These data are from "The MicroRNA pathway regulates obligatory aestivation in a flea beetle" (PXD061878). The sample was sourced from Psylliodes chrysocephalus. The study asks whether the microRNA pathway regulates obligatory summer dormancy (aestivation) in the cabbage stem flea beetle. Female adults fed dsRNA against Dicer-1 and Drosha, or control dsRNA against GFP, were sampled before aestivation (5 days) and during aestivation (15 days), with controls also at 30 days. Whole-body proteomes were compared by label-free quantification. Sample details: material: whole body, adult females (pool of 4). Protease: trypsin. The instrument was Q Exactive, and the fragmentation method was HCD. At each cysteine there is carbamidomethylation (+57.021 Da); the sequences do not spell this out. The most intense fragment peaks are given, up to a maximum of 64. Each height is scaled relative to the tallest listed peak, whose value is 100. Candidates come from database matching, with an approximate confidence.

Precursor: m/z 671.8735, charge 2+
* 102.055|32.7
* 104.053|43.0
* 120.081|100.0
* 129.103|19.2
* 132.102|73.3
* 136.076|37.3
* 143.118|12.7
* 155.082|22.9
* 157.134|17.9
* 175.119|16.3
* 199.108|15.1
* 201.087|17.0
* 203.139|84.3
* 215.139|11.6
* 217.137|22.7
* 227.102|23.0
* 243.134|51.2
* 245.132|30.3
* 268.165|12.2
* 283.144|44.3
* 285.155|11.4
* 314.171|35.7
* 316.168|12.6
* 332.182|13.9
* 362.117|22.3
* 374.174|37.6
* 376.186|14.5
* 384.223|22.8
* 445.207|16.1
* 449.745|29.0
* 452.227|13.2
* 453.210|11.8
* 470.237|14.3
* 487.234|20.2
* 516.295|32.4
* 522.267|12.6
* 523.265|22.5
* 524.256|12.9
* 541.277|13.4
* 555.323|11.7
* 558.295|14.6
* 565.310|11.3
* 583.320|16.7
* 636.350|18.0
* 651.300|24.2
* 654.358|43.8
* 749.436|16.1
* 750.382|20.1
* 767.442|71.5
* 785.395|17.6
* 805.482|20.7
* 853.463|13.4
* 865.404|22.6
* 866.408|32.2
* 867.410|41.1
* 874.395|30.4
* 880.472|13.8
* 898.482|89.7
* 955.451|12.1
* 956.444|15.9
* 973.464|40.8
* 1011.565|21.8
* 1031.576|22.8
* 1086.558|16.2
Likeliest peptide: IGGGQGIAIMIEAL
P(correct): 0.99
PTMs: none
Elemental formula: C59H103N15O18S
Precursor error: -0.1 ppm
Explained intensity: 42%
Bond coverage: 9 of 13
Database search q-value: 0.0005
Species: Psylliodes chrysocephalus
Neutral mass: 1341.732 Da
Residues whose order the peaks leave open: I1-G4, Q5-G6
Fragment ions:
ion	m/z
y1+ +L	132.102
y2+ +A	203.139
y3+ +E	332.182
b4+	285.155
b6+ +QG	470.237
b7+ +I	583.320
b8+ +A	654.358
b9+ +I	767.442
b10+ +M	898.482
b11+ +I	1011.565
y3-H2O+	314.171
y5-H2O+	558.295
b6-H2O+	452.227
b6-NH3+	453.210
b7-H2O+	565.310
b8-H2O+	636.350
b9-H2O+	749.436
b10-H2O+	880.472
a2+	143.118
a7+	555.323
int(AIM)	316.168
int(MIE)	374.174
imm(E)	102.055
imm(M)	104.053